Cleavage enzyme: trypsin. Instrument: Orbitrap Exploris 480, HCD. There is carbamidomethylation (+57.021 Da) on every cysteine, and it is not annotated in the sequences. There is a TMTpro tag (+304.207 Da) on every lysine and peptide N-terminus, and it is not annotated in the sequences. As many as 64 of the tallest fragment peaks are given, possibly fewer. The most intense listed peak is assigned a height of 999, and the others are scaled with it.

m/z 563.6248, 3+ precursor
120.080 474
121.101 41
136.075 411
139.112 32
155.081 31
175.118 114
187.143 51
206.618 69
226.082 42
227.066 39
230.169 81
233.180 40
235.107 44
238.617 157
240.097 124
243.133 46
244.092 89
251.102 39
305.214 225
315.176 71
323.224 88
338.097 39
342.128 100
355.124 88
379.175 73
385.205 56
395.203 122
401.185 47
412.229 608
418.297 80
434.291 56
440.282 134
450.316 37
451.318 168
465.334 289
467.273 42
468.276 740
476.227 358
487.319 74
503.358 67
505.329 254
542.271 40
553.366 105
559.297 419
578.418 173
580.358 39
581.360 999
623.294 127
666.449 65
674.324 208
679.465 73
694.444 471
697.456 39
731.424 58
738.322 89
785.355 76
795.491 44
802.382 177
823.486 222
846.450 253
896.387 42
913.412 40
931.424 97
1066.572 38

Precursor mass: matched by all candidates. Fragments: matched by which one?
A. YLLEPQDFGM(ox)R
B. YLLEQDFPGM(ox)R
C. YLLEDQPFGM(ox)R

YLLEQDFPGM(ox)R, listed as B.

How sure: almost certain
Assignments:
175.118	y(1)
379.175	y(3)
476.227	y(4)
238.617	y(4)^2
623.294	y(5)
738.322	y(6)
468.276	b(1)
581.360	b(2)
694.444	b(3)
823.486	b(4)
1066.572	b(6)
315.176	y(3)-CH4SO
412.229	y(4)-CH4SO
206.618	y(4)-CH4SO^2
559.297	y(5)-CH4SO
674.324	y(6)-CH4SO
802.382	y(7)-CH4SO
931.424	y(8)-CH4SO
440.282	a(1)
553.366	a(2)
666.449	a(3)
795.491	a(4)
155.081	internal PG
243.133	internal LE
244.092	internal QD
120.080	imm F
136.075	imm Y
305.214	whole tag